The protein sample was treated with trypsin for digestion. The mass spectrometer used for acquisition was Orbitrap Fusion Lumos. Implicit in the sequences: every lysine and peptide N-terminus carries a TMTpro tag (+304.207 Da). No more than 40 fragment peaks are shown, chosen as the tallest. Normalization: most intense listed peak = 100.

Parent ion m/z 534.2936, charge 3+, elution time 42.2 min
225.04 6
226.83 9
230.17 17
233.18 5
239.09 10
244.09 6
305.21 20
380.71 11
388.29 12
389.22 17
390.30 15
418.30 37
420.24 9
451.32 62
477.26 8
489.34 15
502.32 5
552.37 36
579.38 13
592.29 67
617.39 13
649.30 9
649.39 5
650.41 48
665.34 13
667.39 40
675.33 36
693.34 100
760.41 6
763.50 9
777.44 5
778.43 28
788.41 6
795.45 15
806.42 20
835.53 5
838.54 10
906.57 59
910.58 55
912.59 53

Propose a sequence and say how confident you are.
DGDTIQDTK (99%)

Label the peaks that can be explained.
244.09 is int. QD | 305.21 is tag ion | 389.22 is y_4-H2O 2+ | 420.24 is b_1 | 451.32 is y_1 | 477.26 is b_2 | 552.37 is y_2 | 592.29 is b_3 | 665.34 is a_4 | 667.39 is y_3 | 675.33 is b_4-H2O | 693.34 is b_4 | 777.44 is y_4-H2O | 778.43 is y_4-NH3 | 788.41 is b_5-H2O | 795.45 is y_4 | 806.42 is b_5

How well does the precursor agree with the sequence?
Theoretical m/z 534.2940; mass error -0.7 ppm.

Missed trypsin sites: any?
None were missed.